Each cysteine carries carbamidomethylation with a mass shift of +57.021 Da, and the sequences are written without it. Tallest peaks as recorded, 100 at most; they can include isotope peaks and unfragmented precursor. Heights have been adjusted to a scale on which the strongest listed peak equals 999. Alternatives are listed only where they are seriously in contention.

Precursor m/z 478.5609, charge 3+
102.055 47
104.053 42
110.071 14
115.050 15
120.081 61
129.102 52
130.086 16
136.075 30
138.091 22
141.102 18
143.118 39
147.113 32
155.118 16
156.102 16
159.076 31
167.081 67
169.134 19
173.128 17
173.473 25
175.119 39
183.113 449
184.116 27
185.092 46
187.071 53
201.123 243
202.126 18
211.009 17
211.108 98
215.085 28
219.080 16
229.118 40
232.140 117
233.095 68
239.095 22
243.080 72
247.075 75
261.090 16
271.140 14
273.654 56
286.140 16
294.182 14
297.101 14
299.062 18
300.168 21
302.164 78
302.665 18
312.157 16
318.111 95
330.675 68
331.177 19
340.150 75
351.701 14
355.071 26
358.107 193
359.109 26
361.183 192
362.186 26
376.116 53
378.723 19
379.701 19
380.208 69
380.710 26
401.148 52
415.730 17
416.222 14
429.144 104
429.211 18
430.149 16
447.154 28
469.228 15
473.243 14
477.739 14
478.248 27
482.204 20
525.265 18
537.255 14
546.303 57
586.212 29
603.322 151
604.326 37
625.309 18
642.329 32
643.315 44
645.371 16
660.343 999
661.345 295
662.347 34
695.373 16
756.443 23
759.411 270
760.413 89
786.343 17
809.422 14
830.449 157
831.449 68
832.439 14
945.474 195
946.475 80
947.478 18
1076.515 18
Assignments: 175.119 y1, 232.140 y2, 361.183 y3, 603.322 y4, 302.164 y4++, 660.343 y5, 330.675 y5++, 759.411 y6, 380.208 y6++, 830.449 y7, 415.730 y7++, 945.474 y8, 473.243 y8++, 1076.515 y9, 229.118 b2, 537.255 b9++, 642.329 y5-H2O, 643.315 y5-NH3, 211.108 b2-H2O, 340.150 b3-H2O, 586.212 b5-H2O, 102.055 a1, 201.123 a2, 159.076 internal DA-CO, 187.071 internal DA, 219.080 internal MD-CO, 233.095 internal EM-CO, 243.080 internal EM-H2O, 247.075 internal MD, 261.090 internal EM, 286.140 internal DAV, 300.168 internal GK(gg), 318.111 internal MDA, 358.107 internal EMD-H2O, 376.116 internal EMD, 429.211 internal GK(gg)E, 447.154 internal EMDA, 104.053 imm M, 202.126 a2 M+1, 302.665 y4++ M+1, 331.177 y5++ M+1, 359.109 internal EMD-H2O M+1, 362.186 y3 M+1, 380.710 y6++ M+1, 604.326 y4 M+1, 661.345 y5 M+1, 662.347 y5 M+2, 760.413 y6 M+1, 831.449 y7 M+1, 946.475 y8 M+1, 947.478 y8 M+2
Match: EVEMDAVGK(gg)EGR
Estimated probability: 0.99
Modifications: a diglycine remnant of ubiquitin on K9 | Formula: C57H96N18O23S | Mass error: -0.5 ppm | Matched intensity: 73% | Bond coverage: 10 of 11 | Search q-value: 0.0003 | From protein: Carbamoyl-phosphate synthase [ammonia], mitochondrial (Cps1, Q8C196) | Residues: 1175-1186 | Protein's organism: Mus musculus | Order taken from the database: E1-V2

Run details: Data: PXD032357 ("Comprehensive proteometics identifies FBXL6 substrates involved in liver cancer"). Species: Mus musculus. Tissue ground in liquid nitrogen, lysed in 8 M urea with protease inhibitors and sonicated; proteins digested and ubiquitinated peptides enriched for label-free quantitative ubiquitomics on an Orbitrap Fusion. Conditions of this sample: material: liver tissue; health: normal tissue. enzyme=trypsin. Tandem mass spectra were obtained on Orbitrap Fusion by means of HCD fragmentation.